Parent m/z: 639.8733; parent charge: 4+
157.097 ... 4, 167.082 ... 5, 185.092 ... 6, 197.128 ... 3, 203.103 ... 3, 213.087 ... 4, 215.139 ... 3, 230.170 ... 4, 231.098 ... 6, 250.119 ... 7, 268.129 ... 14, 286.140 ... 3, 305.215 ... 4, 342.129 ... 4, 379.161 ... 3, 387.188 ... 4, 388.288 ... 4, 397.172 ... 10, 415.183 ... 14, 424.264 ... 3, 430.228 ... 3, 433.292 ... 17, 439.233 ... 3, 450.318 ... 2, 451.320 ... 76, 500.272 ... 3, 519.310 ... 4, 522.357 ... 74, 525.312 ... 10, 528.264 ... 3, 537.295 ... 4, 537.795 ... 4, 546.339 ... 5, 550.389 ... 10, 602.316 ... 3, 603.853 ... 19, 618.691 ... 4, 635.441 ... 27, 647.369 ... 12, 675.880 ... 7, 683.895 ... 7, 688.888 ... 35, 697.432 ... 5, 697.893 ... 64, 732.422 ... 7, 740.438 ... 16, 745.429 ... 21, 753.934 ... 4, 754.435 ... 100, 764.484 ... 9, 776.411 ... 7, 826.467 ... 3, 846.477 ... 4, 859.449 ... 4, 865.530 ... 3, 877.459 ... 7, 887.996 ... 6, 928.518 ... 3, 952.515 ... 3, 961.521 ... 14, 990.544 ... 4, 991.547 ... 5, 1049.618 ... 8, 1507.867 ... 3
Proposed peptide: (tmtpro)-QK(tmtpro)PEDSTIPSTELAK(tmtpro) (0.99)
Modifications: a TMTpro tag on the N-terminus, a TMTpro tag on K2 and a TMTpro tag on K15 | Calculated monoisotopic mass: 2555.4628 Da | Error: +0.5 ppm | Matched intensity: 80% | Bonds covered: 11 of 14 | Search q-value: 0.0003 | Taxon: Mus musculus
Fragment ions:
157.097 ... 4 internal PS-CO, 167.082 ... 5 internal PS-H2O, 185.092 ... 6 internal PS, 197.128 ... 3 internal TI-H2O, 203.103 ... 3 internal TE-CO, 213.087 ... 4 internal TE-H2O, 215.139 ... 3 internal TI, 230.170 ... 4 unassigned, 231.098 ... 6 internal TE, 250.119 ... 7 unassigned, 268.129 ... 14 internal PST-H2O, 286.140 ... 3 internal PST, 305.215 ... 4 whole tag, 342.129 ... 4 internal PED, 379.161 ... 3 unassigned, 387.188 ... 4 unassigned, 388.288 ... 4 unassigned, 397.172 ... 10 unassigned, 415.183 ... 14 internal PSTE, 424.264 ... 3 y5-H2O²⁺, 430.228 ... 3 unassigned, 433.292 ... 17 b2²⁺, 439.233 ... 3 unassigned, 450.318 ... 2 unassigned, 451.320 ... 76 y1, 500.272 ... 3 unassigned, 519.310 ... 4 unassigned, 522.357 ... 74 y2, 525.312 ... 10 y7²⁺, 528.264 ... 3 internal PSTEL, 537.295 ... 4 unassigned, 537.795 ... 4 unassigned, 546.339 ... 5 b4²⁺, 550.389 ... 10 unassigned, 602.316 ... 3 unassigned, 603.853 ... 19 b5²⁺, 618.691 ... 4 unassigned, 635.441 ... 27 y3, 647.369 ... 12 b6²⁺, 675.880 ... 7 unassigned, 683.895 ... 7 unassigned, 688.888 ... 35 b7-H2O²⁺, 697.432 ... 5 unassigned, 697.893 ... 64 b7²⁺, 732.422 ... 7 unassigned, 740.438 ... 16 unassigned, 745.429 ... 21 b8-H2O²⁺, 753.934 ... 4 unassigned, 754.435 ... 100 b8²⁺, 764.484 ... 9 y4, 776.411 ... 7 unassigned, 826.467 ... 3 unassigned, 846.477 ... 4 b10²⁺, 859.449 ... 4 unassigned, 865.530 ... 3 y5, 877.459 ... 7 unassigned, 887.996 ... 6 b11-H2O²⁺, 928.518 ... 3 unassigned, 952.515 ... 3 b12-H2O²⁺, 961.521 ... 14 b12²⁺, 990.544 ... 4 unassigned, 991.547 ... 5 unassigned, 1049.618 ... 8 y7, 1507.867 ... 3 b8

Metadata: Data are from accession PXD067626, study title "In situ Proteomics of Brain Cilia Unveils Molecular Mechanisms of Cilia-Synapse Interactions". The sample analysed here came from Mus musculus. The sample: extract: streptavidin-enriched biotinylated proteins; fraction: fraction 6. Proteins were cut into peptides with trypsin. The technique used to fragment the peptides was HCD.